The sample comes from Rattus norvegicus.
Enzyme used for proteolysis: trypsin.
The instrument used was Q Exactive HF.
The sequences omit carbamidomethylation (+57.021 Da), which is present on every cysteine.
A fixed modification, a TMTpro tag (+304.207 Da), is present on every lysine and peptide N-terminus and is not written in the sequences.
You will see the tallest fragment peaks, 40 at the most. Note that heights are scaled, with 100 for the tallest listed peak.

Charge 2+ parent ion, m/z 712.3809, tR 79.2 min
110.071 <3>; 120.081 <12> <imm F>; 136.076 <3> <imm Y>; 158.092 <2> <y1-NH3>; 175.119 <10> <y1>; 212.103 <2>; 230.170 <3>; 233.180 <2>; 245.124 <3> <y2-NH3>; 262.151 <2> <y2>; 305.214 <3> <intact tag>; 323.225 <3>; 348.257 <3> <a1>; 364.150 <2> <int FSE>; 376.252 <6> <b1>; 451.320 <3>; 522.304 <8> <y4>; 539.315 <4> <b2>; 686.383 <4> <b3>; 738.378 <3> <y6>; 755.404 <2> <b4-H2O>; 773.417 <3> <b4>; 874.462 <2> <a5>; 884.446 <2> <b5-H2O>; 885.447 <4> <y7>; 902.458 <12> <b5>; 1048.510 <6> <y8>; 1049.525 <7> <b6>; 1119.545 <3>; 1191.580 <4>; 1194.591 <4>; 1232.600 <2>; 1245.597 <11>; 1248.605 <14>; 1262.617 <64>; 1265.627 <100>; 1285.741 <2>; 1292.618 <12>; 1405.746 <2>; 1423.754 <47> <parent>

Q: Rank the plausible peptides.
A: AYFSEFLSR [0.99]

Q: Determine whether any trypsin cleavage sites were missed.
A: No, none.